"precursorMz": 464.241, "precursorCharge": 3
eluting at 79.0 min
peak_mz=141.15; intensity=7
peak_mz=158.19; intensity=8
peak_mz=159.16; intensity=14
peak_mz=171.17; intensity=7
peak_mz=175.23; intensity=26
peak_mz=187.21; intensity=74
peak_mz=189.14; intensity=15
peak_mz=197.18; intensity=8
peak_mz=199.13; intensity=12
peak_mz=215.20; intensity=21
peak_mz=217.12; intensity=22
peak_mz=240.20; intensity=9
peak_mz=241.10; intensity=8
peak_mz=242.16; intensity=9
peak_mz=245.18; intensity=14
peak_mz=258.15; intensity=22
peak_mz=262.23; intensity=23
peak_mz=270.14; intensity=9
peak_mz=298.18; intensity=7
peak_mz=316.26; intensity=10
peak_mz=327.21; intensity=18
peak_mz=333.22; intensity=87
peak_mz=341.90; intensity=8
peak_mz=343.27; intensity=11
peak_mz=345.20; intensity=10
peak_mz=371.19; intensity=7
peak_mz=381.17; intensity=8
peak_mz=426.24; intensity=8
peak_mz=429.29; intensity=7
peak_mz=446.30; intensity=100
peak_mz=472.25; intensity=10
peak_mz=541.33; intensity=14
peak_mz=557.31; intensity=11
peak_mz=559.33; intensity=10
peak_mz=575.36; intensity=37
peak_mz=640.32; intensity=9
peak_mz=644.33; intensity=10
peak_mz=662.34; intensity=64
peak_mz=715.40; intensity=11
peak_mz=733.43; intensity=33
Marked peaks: 175.23: y1 | 262.23: y2 | 333.22: y3 | 446.30: y4 | 575.36: y5 | 662.34: y6 | 733.43: y7 | 215.20: b2 | 343.27: b3 | 472.25: b4 | 559.33: b5 | 245.18: y2-NH3 | 429.29: y4-NH3 | 557.31: y5-H2O | 644.33: y6-H2O | 715.40: y7-H2O | 197.18: b2-H2O | 541.33: b5-H2O | 187.21: a2
Matches: {"TLQESVASELASR": 0.99}
Modified residues: none
Formula: C57H99N17O23
Monoisotopic mass: 1389.7100 Da
Matched intensity: 72%
Bond coverage: 11 of 12
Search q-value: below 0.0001
From protein: F-ATPase gamma subunit (AB1Y20_023323, A0AB34JGA5)
Location: 322-334
Species: Prymnesium parvum
Precursor neutral mass: 1389.701 Da
Residues the ladder does not order: T1-L2

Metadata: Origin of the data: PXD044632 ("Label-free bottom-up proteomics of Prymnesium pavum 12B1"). The sample comes from Prymnesium parvum. Proteins were subjected to digestion with trypsin. Acquired on Orbitrap Fusion with HCD. Expect fragment mass errors of up to 0.5 m/z.